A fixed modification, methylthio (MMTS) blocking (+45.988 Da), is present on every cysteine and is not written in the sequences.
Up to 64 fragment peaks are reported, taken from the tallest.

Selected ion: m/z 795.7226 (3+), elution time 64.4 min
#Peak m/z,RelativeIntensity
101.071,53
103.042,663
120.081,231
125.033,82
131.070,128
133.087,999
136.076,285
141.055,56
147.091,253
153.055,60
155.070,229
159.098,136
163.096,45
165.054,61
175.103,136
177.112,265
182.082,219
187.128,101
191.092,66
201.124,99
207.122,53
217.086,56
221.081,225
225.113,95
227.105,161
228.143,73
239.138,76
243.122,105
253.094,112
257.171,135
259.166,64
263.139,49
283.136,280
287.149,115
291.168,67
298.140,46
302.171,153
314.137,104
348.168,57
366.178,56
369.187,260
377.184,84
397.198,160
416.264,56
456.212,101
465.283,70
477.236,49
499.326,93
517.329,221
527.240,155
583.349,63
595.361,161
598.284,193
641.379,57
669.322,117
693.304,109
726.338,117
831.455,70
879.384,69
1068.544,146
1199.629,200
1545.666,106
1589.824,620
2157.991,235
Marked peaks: nothing assigned
Match: no confident match
Measured neutral mass: 2384.146 Da

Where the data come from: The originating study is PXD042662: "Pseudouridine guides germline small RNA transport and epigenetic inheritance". The sample under study is from Arabidopsis thaliana. The study asks whether pseudouridine marks inherited germline small RNAs in Arabidopsis and mouse. This proteomics part immunoprecipitates GFP-tagged NHP2, a cofactor of the pseudouridine synthase DKC1, from Arabidopsis plants and compares it with control immunoprecipitations from wild-type Col-0 plants to find interacting proteins such as Argonautes. Experimental condition: extract: anti-GFP immunoprecipitation. Digested with trypsin. Measured on Orbitrap Exploris 480.